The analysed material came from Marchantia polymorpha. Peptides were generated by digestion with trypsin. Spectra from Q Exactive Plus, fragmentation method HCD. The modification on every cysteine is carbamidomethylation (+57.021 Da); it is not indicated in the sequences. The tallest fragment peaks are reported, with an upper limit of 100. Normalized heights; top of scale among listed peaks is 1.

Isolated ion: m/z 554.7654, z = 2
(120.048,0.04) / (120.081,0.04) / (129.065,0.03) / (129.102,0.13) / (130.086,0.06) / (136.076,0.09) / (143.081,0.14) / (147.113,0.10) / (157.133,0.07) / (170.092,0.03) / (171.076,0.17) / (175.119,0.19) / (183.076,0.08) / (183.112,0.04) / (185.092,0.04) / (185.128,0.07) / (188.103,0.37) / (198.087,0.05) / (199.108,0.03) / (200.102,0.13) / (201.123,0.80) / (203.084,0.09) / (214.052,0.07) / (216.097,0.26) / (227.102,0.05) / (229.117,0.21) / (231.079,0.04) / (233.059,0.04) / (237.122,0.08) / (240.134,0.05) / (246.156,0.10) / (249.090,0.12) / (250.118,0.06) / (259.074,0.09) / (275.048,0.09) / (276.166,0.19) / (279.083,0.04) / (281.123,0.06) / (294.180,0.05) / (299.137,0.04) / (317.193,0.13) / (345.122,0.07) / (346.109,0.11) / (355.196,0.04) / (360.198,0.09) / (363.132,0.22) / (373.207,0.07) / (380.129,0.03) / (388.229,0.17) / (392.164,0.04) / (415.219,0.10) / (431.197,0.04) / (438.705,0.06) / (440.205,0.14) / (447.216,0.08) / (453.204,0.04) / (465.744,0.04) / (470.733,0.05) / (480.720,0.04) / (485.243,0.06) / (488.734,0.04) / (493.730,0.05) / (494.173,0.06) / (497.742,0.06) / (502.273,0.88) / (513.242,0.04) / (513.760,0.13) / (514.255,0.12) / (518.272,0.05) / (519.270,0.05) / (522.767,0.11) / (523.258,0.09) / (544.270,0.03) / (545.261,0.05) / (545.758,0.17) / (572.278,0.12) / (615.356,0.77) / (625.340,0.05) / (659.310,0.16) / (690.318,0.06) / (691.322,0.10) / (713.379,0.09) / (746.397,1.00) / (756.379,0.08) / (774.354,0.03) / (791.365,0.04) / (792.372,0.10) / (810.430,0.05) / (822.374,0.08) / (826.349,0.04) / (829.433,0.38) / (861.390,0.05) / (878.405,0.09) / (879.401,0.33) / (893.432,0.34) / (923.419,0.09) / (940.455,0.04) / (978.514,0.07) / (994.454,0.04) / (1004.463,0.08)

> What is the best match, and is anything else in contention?
NTM(ox)MINAAAR (confidence 99%)

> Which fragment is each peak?
| m/z | ion |
|---|---|
| 143.081 | int. AA |
| 175.119 | y1 |
| 188.103 | a2 |
| 198.087 | b2-18 |
| 216.097 | b2 |
| 231.079 | int. TM(ox)-18 |
| 246.156 | y2 |
| 249.090 | int. TM(ox) |
| 279.083 | int. M(ox)M |
| 299.137 | b3-64 |
| 317.193 | y3 |
| 345.122 | b3-18 |
| 346.109 | b3-17 |
| 363.132 | b3 |
| 380.129 | int. TM(ox)M |
| 388.229 | y4 |
| 392.164 | int. M(ox)MI |
| 415.219 | y8-64^2 |
| 438.705 | y8-17^2 |
| 447.216 | y8^2 |
| 465.744 | y9-64^2 |
| 485.243 | y5-17 |
| 488.734 | y9-18^2 |
| 494.173 | b4 |
| 497.742 | y9^2 |
| 502.273 | y5 |
| 522.767 | prec-64^2 |
| 545.758 | prec-18^2 |
| 615.356 | y6 |
| 746.397 | y7 |
| 829.433 | y8-64 |
| 893.432 | y8 |

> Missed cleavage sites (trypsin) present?
Count: 0.

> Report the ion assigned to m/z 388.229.
The ion y4 gives the peak at m/z 388.229; it corresponds to the last 4 residues (AAAR), charge 1+.

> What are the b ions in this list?
b2, b3 and b4.

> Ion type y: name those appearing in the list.
y1, y2, y3, y4, y5, y6, y7, y8 and y9.